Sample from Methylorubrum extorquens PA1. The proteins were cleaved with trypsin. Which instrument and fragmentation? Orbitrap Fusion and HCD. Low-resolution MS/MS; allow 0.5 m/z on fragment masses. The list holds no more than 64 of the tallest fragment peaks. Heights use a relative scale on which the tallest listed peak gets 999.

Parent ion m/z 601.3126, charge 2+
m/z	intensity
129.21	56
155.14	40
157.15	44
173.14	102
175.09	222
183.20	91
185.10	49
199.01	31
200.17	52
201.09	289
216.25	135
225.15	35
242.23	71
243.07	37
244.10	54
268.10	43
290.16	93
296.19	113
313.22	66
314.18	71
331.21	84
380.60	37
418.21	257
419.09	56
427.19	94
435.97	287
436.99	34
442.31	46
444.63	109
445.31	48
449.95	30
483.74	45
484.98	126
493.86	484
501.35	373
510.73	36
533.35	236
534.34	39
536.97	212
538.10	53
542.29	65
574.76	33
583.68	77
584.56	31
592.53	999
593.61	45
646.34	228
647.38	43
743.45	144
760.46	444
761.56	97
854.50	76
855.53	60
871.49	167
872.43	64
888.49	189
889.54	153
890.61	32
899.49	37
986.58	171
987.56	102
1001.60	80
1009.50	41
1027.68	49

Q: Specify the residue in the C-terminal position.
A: It is arginine (R).

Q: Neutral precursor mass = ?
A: 1200.611 Da, calculated as (m/z − 1.00728) × 2.

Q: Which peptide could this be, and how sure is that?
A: EALQNLDKDR (very high)

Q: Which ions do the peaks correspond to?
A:
175.09 y(1) +R
290.16 y(2) +D
418.21 y(3) +K
533.35 y(4) +D
646.34 y(5) +L
760.46 y(6) +N
888.49 y(7) +Q
1001.60 y(8) +L
501.35 y(8)(2+)
536.97 y(9)(2+) +A
201.09 b(2) +EA
314.18 b(3) +L
442.31 b(4) +Q
157.15 y(1)-H2O
743.45 y(6)-NH3
871.49 y(7)-NH3
435.97 y(7)-H2O(2+)
183.20 b(2)-H2O
296.19 b(3)-H2O
1009.50 b(9)-H2O
173.14 a(2)
592.53 precursor-H2O(2+)
419.09 y(3) isotope
534.34 y(4) isotope
647.38 y(5) isotope
761.56 y(6) isotope
872.43 y(7)-NH3 isotope

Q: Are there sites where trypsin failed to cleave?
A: Missed cleavages: 1; C-terminal to K8.